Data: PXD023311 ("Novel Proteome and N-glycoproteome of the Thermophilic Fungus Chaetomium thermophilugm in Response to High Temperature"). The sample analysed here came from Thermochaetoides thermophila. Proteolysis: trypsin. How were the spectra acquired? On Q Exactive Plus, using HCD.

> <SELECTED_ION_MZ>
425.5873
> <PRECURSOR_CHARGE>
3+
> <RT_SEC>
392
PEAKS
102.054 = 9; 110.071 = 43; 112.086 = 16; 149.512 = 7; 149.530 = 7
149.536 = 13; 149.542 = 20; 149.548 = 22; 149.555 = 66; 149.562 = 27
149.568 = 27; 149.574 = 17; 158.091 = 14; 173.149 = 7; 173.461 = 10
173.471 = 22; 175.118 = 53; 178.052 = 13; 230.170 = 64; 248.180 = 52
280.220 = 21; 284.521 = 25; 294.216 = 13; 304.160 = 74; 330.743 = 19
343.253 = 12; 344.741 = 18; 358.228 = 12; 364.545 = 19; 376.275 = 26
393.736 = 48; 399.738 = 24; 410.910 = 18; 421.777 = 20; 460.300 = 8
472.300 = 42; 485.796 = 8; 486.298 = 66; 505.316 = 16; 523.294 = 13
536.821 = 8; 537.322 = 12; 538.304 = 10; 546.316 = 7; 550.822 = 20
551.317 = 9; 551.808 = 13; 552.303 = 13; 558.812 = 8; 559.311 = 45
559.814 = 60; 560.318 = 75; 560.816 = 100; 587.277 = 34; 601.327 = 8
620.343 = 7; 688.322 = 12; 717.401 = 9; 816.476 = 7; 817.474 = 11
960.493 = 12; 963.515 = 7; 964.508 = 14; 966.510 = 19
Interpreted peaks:
175.118	y1 +R
304.160	y2 +E
587.277	y5 +PGE
688.322	y6 +T
294.216	b1 2+ +(tmt)-K(tmt)
344.741	b2 2+ +T
421.777	b4 2+ +PG
486.298	b5 2+ +E
550.822	b6 2+ +E
158.091	y1-NH3
102.054	immonium E
112.086	immonium R-NH3
230.170	tag ion
Shortlist:
1. (tmt)-K(tmt)TPGEER - 0.98
Mods: a TMT 6/10/11-plex tag on the N-terminus and a TMT 6/10/11-plex tag on K1
Formula: C49[13C]8H97N13[15N]2O17
Calculated mass: 1273.7396 Da
Share of listed intensity explained: 27%
Cleavages seen: 5 of 6
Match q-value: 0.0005
Residues the ladder does not order: P3-G4